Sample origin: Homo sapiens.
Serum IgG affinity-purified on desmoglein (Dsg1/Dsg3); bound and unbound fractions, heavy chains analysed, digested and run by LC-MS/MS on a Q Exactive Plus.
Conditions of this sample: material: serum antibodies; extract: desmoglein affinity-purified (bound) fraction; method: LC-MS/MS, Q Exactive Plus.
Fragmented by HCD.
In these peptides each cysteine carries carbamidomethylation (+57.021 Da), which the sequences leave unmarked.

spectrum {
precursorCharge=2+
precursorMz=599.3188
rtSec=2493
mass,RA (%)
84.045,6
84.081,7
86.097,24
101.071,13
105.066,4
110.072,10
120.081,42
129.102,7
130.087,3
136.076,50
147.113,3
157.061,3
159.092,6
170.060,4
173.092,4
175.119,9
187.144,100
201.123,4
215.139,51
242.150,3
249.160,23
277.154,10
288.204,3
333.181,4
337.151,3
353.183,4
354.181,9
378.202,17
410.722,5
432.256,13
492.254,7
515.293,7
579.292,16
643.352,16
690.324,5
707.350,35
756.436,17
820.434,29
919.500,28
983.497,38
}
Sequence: TLYLQM[+15.9949]GSLR (99%)
Modified residues: oxidation on M6
Calculated mass: 1196.6223 Da
Precursor error: +0.6 ppm
Bonds covered: 7 of 9
Taxon: Homo sapiens
Residues the ladder does not order: T1-L2, G7-S8
Fragment annotation:
immonium Q-NH3	84.045
immonium L/I	86.097
immonium Q	101.071
immonium Y	136.076
y1	175.119
a2	187.144
int. SL	201.123
b2	215.139
int. LQ	242.150
int. LY-CO	249.160
int. LY	277.154
y2	288.204
y6++	354.181
b3	378.202
y7++	410.722
y4	432.256
y8++	492.254
y5-CH4SO	515.293
y5	579.292
y6-CH4SO	643.352
y6-NH3	690.324
y6	707.350
y7-CH4SO	756.436
y7	820.434
y8-CH4SO	919.500
y8	983.497